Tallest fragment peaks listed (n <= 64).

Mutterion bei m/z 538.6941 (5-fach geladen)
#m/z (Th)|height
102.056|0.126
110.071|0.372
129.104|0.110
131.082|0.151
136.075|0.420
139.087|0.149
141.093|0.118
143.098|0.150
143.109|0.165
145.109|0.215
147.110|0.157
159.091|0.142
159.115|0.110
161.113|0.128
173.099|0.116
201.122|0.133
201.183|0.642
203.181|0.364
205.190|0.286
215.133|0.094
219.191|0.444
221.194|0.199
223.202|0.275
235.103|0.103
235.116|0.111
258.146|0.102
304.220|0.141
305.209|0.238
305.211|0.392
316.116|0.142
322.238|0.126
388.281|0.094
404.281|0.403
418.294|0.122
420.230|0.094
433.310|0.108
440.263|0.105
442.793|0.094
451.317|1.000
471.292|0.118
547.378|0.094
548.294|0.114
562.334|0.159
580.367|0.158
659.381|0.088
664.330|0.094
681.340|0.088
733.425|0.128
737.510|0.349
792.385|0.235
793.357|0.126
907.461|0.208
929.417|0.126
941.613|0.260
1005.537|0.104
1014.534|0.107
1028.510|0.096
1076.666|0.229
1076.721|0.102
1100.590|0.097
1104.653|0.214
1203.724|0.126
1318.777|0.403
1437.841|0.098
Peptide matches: {"[+304.2054]-K[+304.2054]FGYVDFESAEDLEK[+304.2054]": "confident"}
PTMs: an iTRAQ 8-plex tag on the N-terminus, an iTRAQ 8-plex tag on K1 and an iTRAQ 8-plex tag on K15
Elemental formula: C102[13C]21H189N26[15N]3O37
Mass error: -2.7 ppm
Share of listed intensity explained: 33%
Backbone bonds with an ion: 10 of 14
Protein match: Nucleolin (NCL, A0ABI7ZIZ4)
Position in protein: 392-406
Order taken from the database: S9-L13
Labelled peaks: y1 (451.317) | imm Y (136.075) | b6 (1318.777) | tag ion (305.211) | b1 (737.510) | b3 (941.613) | a4 (1076.666) | b4 (1104.653) | y2 (580.367) | b7 2+ (733.425) | b5 (1203.724) | imm E (102.056) | y7 2+ (548.294) | y1-H2O (433.310) | b2 2+ (442.793)

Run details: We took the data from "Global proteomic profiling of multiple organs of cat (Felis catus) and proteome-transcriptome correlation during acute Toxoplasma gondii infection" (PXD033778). The sample was prepared from Felis catus. Experimental condition: time: 7 days post-infection. Enzyme: trypsin. Instrument used: TripleTOF 5600.